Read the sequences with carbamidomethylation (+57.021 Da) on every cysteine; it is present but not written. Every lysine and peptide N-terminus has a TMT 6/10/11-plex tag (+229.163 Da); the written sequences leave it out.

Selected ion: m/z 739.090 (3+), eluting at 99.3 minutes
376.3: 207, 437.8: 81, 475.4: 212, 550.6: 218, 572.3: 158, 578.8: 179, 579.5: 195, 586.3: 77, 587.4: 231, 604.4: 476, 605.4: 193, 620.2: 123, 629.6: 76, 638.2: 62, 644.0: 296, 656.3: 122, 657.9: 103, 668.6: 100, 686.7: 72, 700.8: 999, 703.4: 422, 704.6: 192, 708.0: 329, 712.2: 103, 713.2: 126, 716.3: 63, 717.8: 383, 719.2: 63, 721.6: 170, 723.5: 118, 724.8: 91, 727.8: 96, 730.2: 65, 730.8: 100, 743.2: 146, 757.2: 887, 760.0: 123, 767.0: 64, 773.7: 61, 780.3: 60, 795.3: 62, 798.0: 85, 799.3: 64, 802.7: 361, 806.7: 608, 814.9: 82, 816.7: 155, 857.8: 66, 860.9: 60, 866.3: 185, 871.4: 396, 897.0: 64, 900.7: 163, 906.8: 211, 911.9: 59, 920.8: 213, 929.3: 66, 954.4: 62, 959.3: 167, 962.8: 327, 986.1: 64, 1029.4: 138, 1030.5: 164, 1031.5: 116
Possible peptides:
  KPYPD[-18.0106]DENLVEVK (confidence 0.70)
  KPYPDD[-18.0106]ENLVEVK (confidence 0.10)
Neutral mass: 2214.248 Da
Fragment assignments, assuming the first: 376.3 is y1 | 475.4 is y2 | 578.8 is b6(2+) or y8-H2O(2+) | 587.4 is b1 or y3-NH3 | 604.4 is y3 | 605.4 is y3+i | 700.8 is b8(2+) | 703.4 is y4 | 704.6 is y4+i | 757.2 is b9(2+) | 806.7 is b10(2+) | 814.9 is y12(2+) | 816.7 is y5 | 871.4 is b11(2+) | 920.8 is b12(2+)

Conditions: The biological source of the sample is Homo sapiens. Enzyme used for proteolysis: trypsin. Acquisition details: instrument Orbitrap Fusion, fragmentation CID. MS2 resolution: low (0.5 m/z tolerance).